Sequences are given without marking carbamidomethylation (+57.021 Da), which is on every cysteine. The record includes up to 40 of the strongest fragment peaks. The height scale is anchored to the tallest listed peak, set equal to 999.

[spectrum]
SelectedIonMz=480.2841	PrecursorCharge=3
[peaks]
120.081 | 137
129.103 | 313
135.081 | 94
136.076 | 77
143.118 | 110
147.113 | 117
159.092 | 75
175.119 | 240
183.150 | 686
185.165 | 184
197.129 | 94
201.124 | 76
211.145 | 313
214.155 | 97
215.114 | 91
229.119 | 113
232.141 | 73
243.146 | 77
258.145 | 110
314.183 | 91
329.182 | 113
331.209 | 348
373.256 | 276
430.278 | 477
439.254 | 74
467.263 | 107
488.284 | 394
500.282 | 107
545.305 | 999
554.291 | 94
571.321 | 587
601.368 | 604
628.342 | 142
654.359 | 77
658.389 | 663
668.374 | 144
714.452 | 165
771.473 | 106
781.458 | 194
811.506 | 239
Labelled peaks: no assignments
Ranked matches: unassigned

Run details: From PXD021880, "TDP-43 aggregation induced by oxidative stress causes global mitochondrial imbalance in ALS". The sample was sourced from Mus musculus. Digest: trypsin. Acquired on Q Exactive HF. Fragment peaks have been charge-reduced to 1+ wherever their charge could be determined.